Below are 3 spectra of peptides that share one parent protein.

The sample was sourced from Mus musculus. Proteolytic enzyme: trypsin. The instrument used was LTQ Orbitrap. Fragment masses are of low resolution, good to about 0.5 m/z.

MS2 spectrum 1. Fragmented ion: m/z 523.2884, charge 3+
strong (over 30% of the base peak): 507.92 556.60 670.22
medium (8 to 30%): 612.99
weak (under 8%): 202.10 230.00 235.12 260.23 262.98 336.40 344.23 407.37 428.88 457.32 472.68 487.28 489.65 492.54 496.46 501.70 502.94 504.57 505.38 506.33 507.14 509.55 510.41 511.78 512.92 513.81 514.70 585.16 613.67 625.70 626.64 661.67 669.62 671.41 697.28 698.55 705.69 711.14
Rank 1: (+57.02)-TANLGAGAAQPLRDR
Posterior probability: 85%
Explained peaks:
  202.10 a2+
  230.00 b2+
  344.23 b3+
  457.32 b4+
  492.54 y9++
  556.60 y11++
  585.16 b6+
  612.99 y12++
  670.22 y13++

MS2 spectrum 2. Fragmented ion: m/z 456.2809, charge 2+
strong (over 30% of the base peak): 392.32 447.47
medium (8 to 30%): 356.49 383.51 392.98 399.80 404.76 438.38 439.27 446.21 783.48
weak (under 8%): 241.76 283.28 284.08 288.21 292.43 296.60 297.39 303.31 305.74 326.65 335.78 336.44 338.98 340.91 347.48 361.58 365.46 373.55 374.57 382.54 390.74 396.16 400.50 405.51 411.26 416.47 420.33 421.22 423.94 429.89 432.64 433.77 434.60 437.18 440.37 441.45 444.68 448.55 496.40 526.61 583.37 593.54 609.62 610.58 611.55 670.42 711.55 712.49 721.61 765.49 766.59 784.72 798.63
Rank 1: LSTH(+57.02)LRK
Posterior probability: 90%
Explained peaks:
  303.31 y2+
  356.49 y5++
  383.51 b6++
  399.80 y6++
  416.47 y3+
  447.47 prec-H2O++
  496.40 b4+
  610.58 y4+
  611.55 y4+ M+1
  711.55 y5+
  712.49 y5+ M+1
  765.49 b6+
  766.59 b6+ M+1
  798.63 y6+

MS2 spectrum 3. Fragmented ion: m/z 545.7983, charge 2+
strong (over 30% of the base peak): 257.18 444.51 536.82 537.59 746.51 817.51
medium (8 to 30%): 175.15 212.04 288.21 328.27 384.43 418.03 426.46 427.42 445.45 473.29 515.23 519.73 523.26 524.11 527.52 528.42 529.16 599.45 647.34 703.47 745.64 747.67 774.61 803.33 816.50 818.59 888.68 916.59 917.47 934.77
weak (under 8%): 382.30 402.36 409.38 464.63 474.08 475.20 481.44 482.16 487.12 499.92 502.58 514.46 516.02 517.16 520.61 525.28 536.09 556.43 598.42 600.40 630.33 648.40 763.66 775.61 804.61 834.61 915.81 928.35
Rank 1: (+57.02)-AQAFGDRIR
Posterior probability: 85%
Explained peaks:
  175.15 y1+
  257.18 b2+
  288.21 y2+
  328.27 b3+
  382.30 y6++
  418.03 y7++
  427.42 y3-NH3+
  444.51 y3+
  445.45 y3+ M+1
  475.20 b4+
  515.23 b5-NH3+
  536.82 prec-H2O++
  598.42 y5-H2O+
  630.33 b6-NH3+
  647.34 b6+
  648.40 b6+ M+1
  803.33 b7+
  816.50 y7-H2O+
  817.51 y7-NH3+
  818.59 y7-NH3+ M+1
  834.61 y7+
  916.59 b8+
  917.47 b8+ M+1

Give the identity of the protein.
Apolipoprotein E (Apoe, P08226).

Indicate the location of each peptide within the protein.
LSTHLRK (147-153), TANLGAGAAQPLRDR (202-216), AQAFGDRIR (217-225).

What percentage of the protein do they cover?
That is 31 of 311 residues, so 10%.